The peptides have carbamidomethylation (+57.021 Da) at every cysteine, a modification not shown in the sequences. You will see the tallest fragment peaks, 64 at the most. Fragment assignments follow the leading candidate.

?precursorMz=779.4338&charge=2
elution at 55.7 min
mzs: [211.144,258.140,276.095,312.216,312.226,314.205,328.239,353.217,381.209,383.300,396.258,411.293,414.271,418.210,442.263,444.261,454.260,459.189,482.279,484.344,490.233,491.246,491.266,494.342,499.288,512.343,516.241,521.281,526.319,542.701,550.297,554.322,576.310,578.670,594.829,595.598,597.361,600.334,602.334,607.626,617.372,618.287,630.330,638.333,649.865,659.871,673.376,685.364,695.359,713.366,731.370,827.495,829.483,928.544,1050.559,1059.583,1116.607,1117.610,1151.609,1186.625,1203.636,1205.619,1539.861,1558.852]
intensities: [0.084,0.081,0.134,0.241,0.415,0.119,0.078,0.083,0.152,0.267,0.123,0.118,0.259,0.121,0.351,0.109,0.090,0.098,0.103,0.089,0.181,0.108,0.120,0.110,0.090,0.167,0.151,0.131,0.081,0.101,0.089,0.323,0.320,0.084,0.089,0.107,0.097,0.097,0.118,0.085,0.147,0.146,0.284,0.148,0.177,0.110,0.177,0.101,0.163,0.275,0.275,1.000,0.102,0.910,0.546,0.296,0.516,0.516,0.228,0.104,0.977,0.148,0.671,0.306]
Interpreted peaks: 211.144 = int PL | 314.205 = int LLS | 414.271 = a5 | 442.263 = b5 | 499.288 = b6 | 521.281 = y9-H2O^2+ | 550.297 = y10-NH3^2+ | 600.334 = y5-NH3 | 602.334 = a7 | 630.330 = b7 | 649.865 = y12-H2O^2+ | 713.366 = b8-H2O | 731.370 = b8 | 827.495 = y7 | 928.544 = y8 | 1059.583 = y9 | 1116.607 = y10 | 1117.610 = y10 isotope | 1186.625 = y11-NH3 | 1203.636 = y11
Rank 1: AGLLSGMTPLTVLER
Confidence in the match: high, 90%
Molecular formula: C68H120N18O21S | Calculated monoisotopic mass: 1556.8596 Da | Cleavages seen: 5 of 14 | Source protein: Conserved hypothetical cytosolic protein (CCNA_01139, A0A0H3C6K4) | Protein positions: 580-594 | Organism: Caulobacter vibrioides | Specificity: one end was not made by the enzyme | Residues whose order the peaks leave open: A1-L4, P9-R15

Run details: The sample comes from Caulobacter vibrioides NA1000. The sample: strain: NA1000; medium: PYE. Proteolysis: trypsin. The measurements were made on timsTOF Pro.